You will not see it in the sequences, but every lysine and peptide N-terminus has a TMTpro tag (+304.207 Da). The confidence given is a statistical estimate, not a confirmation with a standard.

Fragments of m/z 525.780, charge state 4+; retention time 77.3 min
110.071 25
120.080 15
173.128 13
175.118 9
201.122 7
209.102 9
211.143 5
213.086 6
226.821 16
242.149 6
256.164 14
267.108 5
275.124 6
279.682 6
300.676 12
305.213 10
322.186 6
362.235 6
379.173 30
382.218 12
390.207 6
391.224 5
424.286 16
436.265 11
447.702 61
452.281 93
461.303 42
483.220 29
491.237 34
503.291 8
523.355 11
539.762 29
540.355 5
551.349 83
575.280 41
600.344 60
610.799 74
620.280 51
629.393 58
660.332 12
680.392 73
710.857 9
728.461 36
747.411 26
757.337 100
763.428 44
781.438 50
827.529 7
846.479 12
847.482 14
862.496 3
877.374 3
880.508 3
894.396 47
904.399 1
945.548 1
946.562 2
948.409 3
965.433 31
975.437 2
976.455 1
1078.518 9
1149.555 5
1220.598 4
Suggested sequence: FVETVAALAHHEGMGAR 99%
Intensity explained: 75%
Cleavages seen: 13 of 16
Identified fragments:
ion	m/z
y7	757.337
b1	452.281
b2	551.349
y12^2	610.799
b3	680.392
y8^2	447.702
y6	620.280
b4	781.438
y8	894.396
b4-H2O	763.428
y11^2	575.280
y5	491.237
y9	965.433
y7^2	379.173
y9^2	483.220
y10^2	539.762
imm(H)	110.071
a1	424.286
imm(F)	120.080
internal AAL	256.164
internal TV-CO	173.128
y13^2	660.332
a2	523.355
whole tag	305.213
internal AH	209.102
y10	1078.518
y1	175.118
y14^2	710.857
internal TV	201.122
internal HH	275.124
internal LAH	322.186
internal VAA	242.149
y11	1149.555
internal HE	267.108
y12	1220.598
b5	880.508
y8-NH3	877.374
y9-NH3	948.409
b5-H2O	862.496
Further peaks fit a co-eluting peptide: GVPAVVFPIQSR [z=3] - y3 390.207, b2 461.303, y4 503.291, y5 600.344, b4 629.393, b5 728.461, y6 747.411, b6 827.529, y7 846.479, y8 945.548

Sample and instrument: Digested with trypsin. Instrument | Orbitrap Fusion Lumos.